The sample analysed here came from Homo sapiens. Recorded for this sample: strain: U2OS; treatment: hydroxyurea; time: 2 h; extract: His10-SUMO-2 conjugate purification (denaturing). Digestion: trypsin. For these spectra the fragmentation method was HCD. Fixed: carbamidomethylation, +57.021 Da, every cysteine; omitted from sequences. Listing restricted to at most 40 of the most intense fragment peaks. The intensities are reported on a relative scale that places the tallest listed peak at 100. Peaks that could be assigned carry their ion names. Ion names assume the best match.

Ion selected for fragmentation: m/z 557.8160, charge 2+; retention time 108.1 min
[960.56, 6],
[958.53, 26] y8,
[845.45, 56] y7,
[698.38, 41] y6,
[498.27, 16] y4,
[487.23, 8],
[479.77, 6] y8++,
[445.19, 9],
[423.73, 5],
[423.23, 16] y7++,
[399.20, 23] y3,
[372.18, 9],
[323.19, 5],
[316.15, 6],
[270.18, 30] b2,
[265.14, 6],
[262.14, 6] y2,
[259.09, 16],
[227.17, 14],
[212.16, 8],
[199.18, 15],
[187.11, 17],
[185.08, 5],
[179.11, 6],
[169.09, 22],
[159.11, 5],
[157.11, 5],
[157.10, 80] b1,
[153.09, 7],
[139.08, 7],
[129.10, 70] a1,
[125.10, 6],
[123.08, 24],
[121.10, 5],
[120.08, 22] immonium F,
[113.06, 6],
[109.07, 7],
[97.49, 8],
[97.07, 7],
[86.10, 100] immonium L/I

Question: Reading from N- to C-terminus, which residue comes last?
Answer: Lysine, K.

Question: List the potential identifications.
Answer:
* [Carbamyl]-ILFSIVHDK 99%

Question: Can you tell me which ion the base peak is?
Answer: The ion immonium L/I accounts for m/z 86.10: the immonium ion of leucine or isoleucine.

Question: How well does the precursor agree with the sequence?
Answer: The theoretical value, m/z 557.8164, yields a relative error of -0.7 ppm.

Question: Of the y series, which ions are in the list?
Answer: y2, y3, y4, y6, y7 and y8.